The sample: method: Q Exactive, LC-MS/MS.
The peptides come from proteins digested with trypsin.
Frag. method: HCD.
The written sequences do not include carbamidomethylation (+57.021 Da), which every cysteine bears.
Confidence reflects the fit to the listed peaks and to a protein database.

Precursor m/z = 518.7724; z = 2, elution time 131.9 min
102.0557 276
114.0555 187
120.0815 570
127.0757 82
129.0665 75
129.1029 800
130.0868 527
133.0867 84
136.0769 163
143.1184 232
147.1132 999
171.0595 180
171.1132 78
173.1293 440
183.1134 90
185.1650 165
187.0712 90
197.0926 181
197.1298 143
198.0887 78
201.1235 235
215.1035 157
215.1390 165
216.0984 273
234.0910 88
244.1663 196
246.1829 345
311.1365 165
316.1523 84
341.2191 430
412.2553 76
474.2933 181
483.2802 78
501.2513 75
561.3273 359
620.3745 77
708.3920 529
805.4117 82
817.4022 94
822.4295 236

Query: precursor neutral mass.
The neutral mass is 1035.530 Da, from (m/z − 1.00728) × 2.

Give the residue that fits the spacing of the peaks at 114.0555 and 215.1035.
The two peaks differ by 101.0480; this matches threonine (T), residue mass 101.0477.

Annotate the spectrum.
147.1132: y1; 246.1829: y2; 474.2933: y4; 561.3273: y5; 708.3920: y6; 822.4295: y7; 114.0555: b1; 215.1035: b2; 129.1029: y1-H2O; 130.0868: y1-NH3; 805.4117: y7-NH3; 197.0926: b2-H2O; 311.1365: b3-H2O; 198.0887: internal TN-H2O; 216.0984: internal TN; 316.1523: internal SDI; 120.0815: imm(F)

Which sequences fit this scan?
(ac)-ATNFSDIVK [99%]

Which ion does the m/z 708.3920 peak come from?
At m/z 708.3920 the ion is y6, which denotes the last 6 residues (FSDIVK), charge 1+.